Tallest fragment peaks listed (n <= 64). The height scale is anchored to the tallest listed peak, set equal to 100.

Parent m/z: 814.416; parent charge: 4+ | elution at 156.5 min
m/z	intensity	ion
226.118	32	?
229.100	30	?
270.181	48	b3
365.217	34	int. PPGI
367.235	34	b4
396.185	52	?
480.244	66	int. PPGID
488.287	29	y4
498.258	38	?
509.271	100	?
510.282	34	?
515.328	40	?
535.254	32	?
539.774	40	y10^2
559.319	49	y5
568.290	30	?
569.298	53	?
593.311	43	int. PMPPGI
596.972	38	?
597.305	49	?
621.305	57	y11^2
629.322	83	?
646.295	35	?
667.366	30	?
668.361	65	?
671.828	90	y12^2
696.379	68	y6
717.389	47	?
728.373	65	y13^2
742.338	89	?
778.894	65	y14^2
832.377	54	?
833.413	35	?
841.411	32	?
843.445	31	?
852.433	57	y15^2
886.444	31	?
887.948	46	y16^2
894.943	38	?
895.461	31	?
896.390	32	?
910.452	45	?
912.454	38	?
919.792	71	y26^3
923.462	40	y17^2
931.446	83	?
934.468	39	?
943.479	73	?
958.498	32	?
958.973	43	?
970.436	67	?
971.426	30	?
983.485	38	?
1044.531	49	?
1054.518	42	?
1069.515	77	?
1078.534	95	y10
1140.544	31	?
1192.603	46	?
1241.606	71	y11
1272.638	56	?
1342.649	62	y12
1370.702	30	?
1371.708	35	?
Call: AVVPMPPGIDFDVAAAFTLTYGTSHHAVVDR
Confidence in the match: 0.99
Calculated mass: 3253.6230 Da; Matched intensity: 36%; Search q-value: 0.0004; Protein match: NADPH:quinone oxidoreductase (Rmet_2119, Q1LLH8); Species: Cupriavidus metallidurans

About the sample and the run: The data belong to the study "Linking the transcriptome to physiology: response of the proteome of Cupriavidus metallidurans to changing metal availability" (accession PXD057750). The specimen is from Cupriavidus metallidurans CH34. Proteins were proteolysed with trypsin. Tandem mass spectra were obtained on Orbitrap Exploris 480 by means of HCD fragmentation.